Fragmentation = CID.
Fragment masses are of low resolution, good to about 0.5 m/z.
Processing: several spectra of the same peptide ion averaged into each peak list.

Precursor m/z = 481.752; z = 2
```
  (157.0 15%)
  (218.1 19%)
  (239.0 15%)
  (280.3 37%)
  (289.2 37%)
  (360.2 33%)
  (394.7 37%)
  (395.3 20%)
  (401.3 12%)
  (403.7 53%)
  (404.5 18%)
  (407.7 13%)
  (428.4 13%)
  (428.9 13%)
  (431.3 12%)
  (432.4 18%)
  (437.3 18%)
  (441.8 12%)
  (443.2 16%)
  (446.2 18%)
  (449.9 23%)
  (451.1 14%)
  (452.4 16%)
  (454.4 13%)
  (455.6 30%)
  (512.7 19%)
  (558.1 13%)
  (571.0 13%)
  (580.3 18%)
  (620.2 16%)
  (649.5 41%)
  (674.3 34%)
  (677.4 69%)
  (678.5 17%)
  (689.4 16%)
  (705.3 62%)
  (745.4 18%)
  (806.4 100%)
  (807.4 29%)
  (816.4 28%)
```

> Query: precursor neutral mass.
The m/z less the proton mass (1.00728), all multiplied by 2, is 961.489 Da.

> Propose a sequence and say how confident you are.
GVEGM[Oxidation]IAAAK
Confidence: very strong, 99%

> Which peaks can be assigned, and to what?
mz,ion
157.0,b2
218.1,y2
289.2,y3
360.2,y4
403.7,y8 2+
620.2,y6
674.3,b7
677.4,y7
678.5,y7 isotope
745.4,b8
806.4,y8
807.4,y8 isotope
816.4,b9